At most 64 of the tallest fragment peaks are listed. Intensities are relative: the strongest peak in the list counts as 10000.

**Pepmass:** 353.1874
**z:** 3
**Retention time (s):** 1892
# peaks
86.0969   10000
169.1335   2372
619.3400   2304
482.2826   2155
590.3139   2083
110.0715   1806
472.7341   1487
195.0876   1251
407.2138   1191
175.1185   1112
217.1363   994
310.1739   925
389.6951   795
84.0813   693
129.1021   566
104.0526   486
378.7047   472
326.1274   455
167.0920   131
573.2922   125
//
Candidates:
1. LMGHHGLHR	99%
Chemical formula: C45H72N18O10S; Calculated monoisotopic mass: 1056.5400 Da; Share of listed intensity explained: 79%; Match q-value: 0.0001; Neutral mass: 1056.540 Da
Identified fragments:
  86.0969 imm(L/I)
  104.0526 imm(M)
  110.0715 imm(H)
  167.0920 int. GH-CO
  175.1185 y1
  195.0876 int. GH
  217.1363 a2
  310.1739 y5++
  326.1274 int. MGH
  378.7047 y6++
  407.2138 y7++
  472.7341 y8++
  482.2826 y4
  619.3400 y5

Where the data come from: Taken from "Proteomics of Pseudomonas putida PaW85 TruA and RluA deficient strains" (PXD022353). Sample organism: Pseudomonas putida KT2440. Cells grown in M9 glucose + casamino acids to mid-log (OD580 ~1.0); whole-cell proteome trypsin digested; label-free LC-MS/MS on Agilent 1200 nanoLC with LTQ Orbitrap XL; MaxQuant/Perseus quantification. Experimental condition: strain: PaW85 (KT2440 isogenic); material: whole cells; genotype: truA deletion; medium: M9 glucose + casamino acids; time: mid-log phase. Enzyme used for proteolysis: trypsin. MS/MS acquired on LTQ Orbitrap XL.